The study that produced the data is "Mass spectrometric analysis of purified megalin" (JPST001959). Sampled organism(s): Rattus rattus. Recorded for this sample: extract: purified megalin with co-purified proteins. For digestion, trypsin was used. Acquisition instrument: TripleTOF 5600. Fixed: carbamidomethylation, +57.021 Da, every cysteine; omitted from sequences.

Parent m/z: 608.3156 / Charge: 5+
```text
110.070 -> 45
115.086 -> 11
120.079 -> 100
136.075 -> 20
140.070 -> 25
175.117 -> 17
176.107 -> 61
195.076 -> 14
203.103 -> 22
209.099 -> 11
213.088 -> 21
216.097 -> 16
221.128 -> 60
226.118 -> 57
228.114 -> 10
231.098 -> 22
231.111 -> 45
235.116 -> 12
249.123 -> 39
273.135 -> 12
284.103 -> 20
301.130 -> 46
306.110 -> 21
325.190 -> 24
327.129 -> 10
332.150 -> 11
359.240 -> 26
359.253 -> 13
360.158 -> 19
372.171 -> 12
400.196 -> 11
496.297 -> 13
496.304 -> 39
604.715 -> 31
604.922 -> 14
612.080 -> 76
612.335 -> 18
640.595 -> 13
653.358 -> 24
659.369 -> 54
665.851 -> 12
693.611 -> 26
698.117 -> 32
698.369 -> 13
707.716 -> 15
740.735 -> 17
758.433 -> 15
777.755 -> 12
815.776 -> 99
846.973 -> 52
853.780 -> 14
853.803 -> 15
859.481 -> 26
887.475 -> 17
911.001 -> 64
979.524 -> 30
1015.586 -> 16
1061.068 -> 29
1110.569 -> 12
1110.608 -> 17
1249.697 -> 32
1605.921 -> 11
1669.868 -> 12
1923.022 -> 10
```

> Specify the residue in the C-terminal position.
Arginine, symbol R.

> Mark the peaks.
175.117 (y1 +R); 359.240 (y3 +AL); 496.297 (y4 +H); 659.369 (y5 +Y); 758.433 (y6 +V); 859.481 (y7 +T); 1015.586 (y9 +GV); 1249.697 (y11 +PH); 1605.921 (y14 +SLR); 846.973 (y15^2+ +S); 911.001 (y16^2+ +Q); 979.524 (y17^2+ +H); 653.358 (y17^3+); 1061.068 (y18^2+ +Y); 707.716 (y18^3+); 1110.608 (y19^2+ +V); 740.735 (y19^3+); 815.776 (y21^3+ +PQ); 853.780 (y22^3+ +N); 887.475 (y23^3+ +T); 249.123 (b2 +FT); 231.111 (b2-H2O); 360.158 (b3-H2O); 221.128 (a2); 604.715 (p-H2O^5+); 604.922 (p-NH3^5+); 203.103 (internal-TE-CO); 213.088 (internal-TE-H2O); 226.118 (internal-PQ); 231.098 (internal-TE); 273.135 (internal-YH-CO); 301.130 (internal-YH); 325.190 (internal-PQV); 332.150 (internal-TET); 372.171 (internal-YHA); 110.070 (Imm-H); 120.079 (Imm-F); 136.075 (Imm-Y)

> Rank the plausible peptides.
  FTETNPQVYHQSSLRPHGVTVYHALR (confidence 0.99)